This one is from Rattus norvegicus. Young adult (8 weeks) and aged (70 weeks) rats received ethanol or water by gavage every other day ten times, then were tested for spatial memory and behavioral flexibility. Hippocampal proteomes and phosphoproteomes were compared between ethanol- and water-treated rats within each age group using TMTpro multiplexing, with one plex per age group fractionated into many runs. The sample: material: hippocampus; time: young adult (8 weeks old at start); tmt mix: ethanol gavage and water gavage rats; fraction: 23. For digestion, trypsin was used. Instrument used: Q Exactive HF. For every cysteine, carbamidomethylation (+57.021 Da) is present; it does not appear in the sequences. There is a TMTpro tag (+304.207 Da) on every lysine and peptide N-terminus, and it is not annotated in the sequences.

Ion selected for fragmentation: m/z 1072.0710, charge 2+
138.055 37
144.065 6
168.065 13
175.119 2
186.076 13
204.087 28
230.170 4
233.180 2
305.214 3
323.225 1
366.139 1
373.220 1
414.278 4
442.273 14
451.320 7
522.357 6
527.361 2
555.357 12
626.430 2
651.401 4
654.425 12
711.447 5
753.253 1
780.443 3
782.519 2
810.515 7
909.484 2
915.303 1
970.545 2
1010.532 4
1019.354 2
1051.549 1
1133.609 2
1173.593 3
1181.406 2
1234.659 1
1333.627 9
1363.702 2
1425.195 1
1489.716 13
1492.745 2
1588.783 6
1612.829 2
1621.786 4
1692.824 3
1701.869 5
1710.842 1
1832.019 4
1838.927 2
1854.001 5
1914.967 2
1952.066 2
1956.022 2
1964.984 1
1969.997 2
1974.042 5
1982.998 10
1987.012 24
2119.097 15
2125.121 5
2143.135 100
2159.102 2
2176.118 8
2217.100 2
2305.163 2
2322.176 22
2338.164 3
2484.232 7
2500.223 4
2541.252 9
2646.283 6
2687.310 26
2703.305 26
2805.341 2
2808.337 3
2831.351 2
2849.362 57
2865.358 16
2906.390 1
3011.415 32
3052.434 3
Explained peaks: 2143.135 [precursor], 442.273 [b1], 1489.716 [y10], 555.357 [b2], 654.425 [b3], 1333.627 [y8], 810.515 [b5], 451.320 [y1], 1588.783 [y11], 522.357 [y2], 1701.869 [y12], 711.447 [b4], 1621.786 [b11], 414.278 [a1], 651.401 [y3], 1010.532 [y6], 780.443 [y4], 305.214 [tag ion], 1173.593 [y7], 1692.824 [b12], 1492.745 [b10], 970.545 [b6], 909.484 [y5], 626.430 [a3], 782.519 [a5], 1133.609 [b7], 527.361 [a2], 1363.702 [b9], 1234.659 [b8]
Top hit: HLVGVCYTEEEAK, probability 99%
Molecular formula: C82[13C]14H153N19[15N]4O29S
Bond coverage: 12 of 12
Observed mass: 2142.127 Da
Order not fixed by the main ion series: none